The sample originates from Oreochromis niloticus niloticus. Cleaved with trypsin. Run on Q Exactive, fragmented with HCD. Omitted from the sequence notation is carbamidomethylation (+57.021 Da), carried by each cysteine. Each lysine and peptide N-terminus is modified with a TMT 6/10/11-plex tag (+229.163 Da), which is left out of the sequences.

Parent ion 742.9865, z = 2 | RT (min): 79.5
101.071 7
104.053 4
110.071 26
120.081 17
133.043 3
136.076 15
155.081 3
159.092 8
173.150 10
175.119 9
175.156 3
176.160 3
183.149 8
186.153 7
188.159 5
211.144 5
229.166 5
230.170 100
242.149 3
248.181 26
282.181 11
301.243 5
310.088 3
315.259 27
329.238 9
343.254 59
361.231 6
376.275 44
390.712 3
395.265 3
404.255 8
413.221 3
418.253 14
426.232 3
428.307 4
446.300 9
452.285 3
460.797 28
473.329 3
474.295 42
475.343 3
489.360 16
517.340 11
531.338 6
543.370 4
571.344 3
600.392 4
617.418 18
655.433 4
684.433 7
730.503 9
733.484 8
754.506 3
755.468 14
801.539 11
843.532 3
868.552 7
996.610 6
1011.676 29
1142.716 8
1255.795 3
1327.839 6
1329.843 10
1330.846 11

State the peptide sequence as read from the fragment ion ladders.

The precursor's neutral mass is 1483.958 Da, given m/z 742.9865 and charge 2+.

y fragments, read from the C-terminus, starting with one water and one proton (19.018):
y1 376.275: +357.257 = K(+229.16)
y2 489.360: +113.085 = L/I
y3 617.418: +128.058 = Q
y4 730.503: +113.085 = L/I
y5 801.539: +71.036 = A
y7 1011.676: +210.137 = possibly L/I + P (order not shown)
y8 1142.716: +131.040 = M
Mass difference, last y ion to MH+: 342.25 = L/I with the terminal +229.16

Stepping through the b ions from the N-terminus, beginning from a proton (1.007):
b1 343.254: +342.247 = L/I with the terminal +229.16
b2 474.295: +131.041 = M
b3 571.344: +97.049 = P
b4 684.433: +113.089 = L/I
b5 755.468: +71.035 = A
b6 868.552: +113.084 = L/I
b7 996.610: +128.058 = Q
Taking water and the last b ion from MH+ leaves 470.35 = possibly K(+229.16) + L/I (order not shown)

The peptide assignment is LMPIAIQLK, for which the calculated mass is 1483.957 Da. Telling L from I takes more than these masses.

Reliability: near certain, 99%
Assigned peaks:
immonium Q 101.071
immonium M 104.053
internal PI-CO 183.149
internal PI 211.144
tag ion 230.170
internal IQ 242.149
internal PIA 282.181
a1 315.259
b1 343.254
y1 376.275
internal PIAI 395.265
internal MPIA 413.221
a2 446.300
b2 474.295
y2 489.360
b3 571.344
y3-NH3 600.392
y3 617.418
b4 684.433
y4 730.503
b5 755.468
y5 801.539
b6 868.552
b7 996.610
y7 1011.676
y8 1142.716